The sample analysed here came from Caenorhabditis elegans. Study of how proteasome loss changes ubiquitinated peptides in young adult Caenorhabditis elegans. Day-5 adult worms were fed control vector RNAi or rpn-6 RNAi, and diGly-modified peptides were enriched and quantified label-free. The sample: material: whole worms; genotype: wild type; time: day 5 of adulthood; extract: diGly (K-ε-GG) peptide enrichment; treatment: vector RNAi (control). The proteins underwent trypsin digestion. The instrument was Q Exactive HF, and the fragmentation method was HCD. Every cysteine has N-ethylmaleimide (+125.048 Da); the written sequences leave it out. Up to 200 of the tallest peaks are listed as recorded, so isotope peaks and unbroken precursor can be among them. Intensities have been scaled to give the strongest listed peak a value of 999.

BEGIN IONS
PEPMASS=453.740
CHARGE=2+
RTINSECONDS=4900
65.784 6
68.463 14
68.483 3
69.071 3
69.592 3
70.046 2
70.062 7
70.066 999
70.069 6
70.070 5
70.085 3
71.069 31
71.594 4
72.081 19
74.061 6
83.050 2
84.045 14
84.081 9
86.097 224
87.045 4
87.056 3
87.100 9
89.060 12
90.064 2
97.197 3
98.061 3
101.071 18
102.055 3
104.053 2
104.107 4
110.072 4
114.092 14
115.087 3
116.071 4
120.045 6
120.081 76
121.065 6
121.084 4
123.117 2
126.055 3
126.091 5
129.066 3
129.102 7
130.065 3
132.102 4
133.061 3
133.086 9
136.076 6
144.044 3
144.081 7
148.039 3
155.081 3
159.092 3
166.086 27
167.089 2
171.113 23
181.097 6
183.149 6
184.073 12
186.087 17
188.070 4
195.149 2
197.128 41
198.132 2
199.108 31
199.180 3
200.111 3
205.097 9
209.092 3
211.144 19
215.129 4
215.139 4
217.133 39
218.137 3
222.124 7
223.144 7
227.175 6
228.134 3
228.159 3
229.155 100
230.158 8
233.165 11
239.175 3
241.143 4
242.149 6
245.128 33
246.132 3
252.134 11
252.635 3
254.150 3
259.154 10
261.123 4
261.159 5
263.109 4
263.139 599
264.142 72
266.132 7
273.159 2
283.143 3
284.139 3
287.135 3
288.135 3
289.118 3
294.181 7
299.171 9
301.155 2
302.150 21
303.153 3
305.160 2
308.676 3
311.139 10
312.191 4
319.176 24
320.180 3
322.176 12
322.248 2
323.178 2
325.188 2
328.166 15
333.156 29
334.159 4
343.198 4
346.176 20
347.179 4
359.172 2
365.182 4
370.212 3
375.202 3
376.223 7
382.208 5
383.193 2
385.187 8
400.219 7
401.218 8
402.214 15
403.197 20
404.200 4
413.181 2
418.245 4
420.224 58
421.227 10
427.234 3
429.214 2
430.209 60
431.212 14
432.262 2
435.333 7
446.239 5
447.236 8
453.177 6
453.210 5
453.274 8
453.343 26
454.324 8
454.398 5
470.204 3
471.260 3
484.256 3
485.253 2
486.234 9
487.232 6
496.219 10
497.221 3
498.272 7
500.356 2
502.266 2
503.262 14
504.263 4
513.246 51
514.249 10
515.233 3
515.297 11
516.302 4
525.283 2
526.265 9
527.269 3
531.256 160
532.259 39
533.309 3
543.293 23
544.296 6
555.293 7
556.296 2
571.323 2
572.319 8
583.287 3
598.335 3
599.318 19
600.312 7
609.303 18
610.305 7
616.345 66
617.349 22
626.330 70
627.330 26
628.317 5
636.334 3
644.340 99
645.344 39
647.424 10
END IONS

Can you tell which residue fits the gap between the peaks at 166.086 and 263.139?
Measured gap 97.053 versus residue mass 97.053: a match to proline (P).

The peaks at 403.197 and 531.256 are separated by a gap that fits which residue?
Observed 128.059, residue mass 128.059, matched to glutamine (Q).

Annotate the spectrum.
y1 +F (166.086), y2 +P (263.139), y3 +L (376.223), b2 +TP (199.108), b3 +F (346.176), b4 +G (403.197), b5 +Q (531.256), b6 +L (644.340), y2-H2O (245.128), b2-H2O (181.097), b3-H2O (328.166), b4-H2O (385.187), b5-H2O (513.246), b6-H2O (626.330), a1 (74.061), a2 (171.113), a4 (375.202), a5 (503.262), a6 (616.345), internal-LP-CO (183.149), internal-GQ (186.087), internal-FG (205.097), internal-LP (211.144), internal-QL (242.149), internal-GQL (299.171), internal-PFG (302.150), internal-FGQ (333.156), internal-PFGQ (430.209), internal-FGQL (446.239), internal-PFGQL (543.293), imm P (70.066), imm Q-NH3 (84.045), imm L/I (86.097), imm Q (101.071), imm F (120.081), imm L/I iso1 (87.100), imm F iso1 (121.084), y1 iso1 (167.089), b2 iso1 (200.111), y2-H2O iso1 (246.132), y2 iso1 (264.142), internal-PFG iso1 (303.153), internal-FGQ iso1 (334.159), b3 iso1 (347.179), b4 iso1 (404.200), internal-PFGQ iso1 (431.212), a5 iso1 (504.263), b5-H2O iso1 (514.249), b5 iso1 (532.259), internal-PFGQL iso1 (544.296), a6 iso1 (617.349), b6-H2O iso1 (627.330), b6 iso1 (645.344)

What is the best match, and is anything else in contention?
TPFGQLPF
Probability correct: 99%